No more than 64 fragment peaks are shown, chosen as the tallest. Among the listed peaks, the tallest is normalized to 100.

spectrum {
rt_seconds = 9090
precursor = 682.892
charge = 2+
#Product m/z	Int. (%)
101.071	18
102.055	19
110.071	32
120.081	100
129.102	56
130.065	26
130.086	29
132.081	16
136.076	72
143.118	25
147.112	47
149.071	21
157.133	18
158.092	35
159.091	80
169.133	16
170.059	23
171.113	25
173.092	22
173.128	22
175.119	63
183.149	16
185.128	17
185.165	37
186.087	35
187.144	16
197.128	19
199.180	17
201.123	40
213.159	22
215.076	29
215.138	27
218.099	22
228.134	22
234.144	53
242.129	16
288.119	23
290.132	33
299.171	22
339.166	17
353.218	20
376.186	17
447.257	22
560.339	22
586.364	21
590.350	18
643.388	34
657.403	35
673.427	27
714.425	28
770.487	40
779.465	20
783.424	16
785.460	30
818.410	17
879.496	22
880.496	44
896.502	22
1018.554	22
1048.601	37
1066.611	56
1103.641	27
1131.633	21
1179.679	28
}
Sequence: NALGLLIAETISK, carrying a sodium ion in place of a proton (+21.982 Da) at an undetermined site (90%)
Precursor neutral mass: 1363.769 Da
Peak labels:
y1	147.112
y2	234.144
y7	783.424
y8	896.502
y10	1066.611
y11++	590.350
b2	186.087
b3	299.171
b10	1018.554
b11	1131.633
y1-H2O	129.102
y1-NH3	130.086
y10-H2O	1048.601
b4-NH3	339.166
a2	158.092
a11	1103.641

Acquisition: Cleavage enzyme: trypsin.